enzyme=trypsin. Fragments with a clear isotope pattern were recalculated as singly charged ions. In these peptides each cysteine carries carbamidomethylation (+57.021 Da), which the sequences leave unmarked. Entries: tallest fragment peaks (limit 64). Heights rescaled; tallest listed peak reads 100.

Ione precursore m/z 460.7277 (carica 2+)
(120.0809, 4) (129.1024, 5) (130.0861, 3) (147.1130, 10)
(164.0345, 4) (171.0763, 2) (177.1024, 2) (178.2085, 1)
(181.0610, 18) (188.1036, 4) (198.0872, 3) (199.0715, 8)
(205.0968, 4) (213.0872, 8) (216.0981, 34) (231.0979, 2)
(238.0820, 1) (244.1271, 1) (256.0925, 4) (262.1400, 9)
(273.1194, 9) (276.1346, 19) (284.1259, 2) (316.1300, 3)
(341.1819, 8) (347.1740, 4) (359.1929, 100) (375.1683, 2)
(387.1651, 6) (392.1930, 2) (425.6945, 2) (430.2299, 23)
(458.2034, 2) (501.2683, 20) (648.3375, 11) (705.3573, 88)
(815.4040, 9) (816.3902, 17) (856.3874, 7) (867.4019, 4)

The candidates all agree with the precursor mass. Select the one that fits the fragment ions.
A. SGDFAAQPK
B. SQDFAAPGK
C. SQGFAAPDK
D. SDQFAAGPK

Choice C (SQGFAAPDK). Looking at matched b and y ions, we get 1 for A, 3 for B, 9 for C and 1 for D.

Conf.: near certain
What each peak is: 147.1130 is y1, 262.1400 is y2, 359.1929 is y3, 430.2299 is y4, 501.2683 is y5, 648.3375 is y6, 705.3573 is y7, 216.0981 is b2, 273.1194 is b3, 129.1024 is y1-18, 130.0861 is y1-17, 244.1271 is y2-18, 341.1819 is y3-18, 815.4040 is y8-18, 816.3902 is y8-17, 198.0872 is b2-18, 199.0715 is b2-17, 256.0925 is b3-17, 188.1036 is a2, 177.1024 is internal-GF-28, 205.0968 is internal-GF, 213.0872 is internal-PD, 276.1346 is internal-GFA, 284.1259 is internal-APD, 347.1740 is internal-GFAA, 120.0809 is Imm-F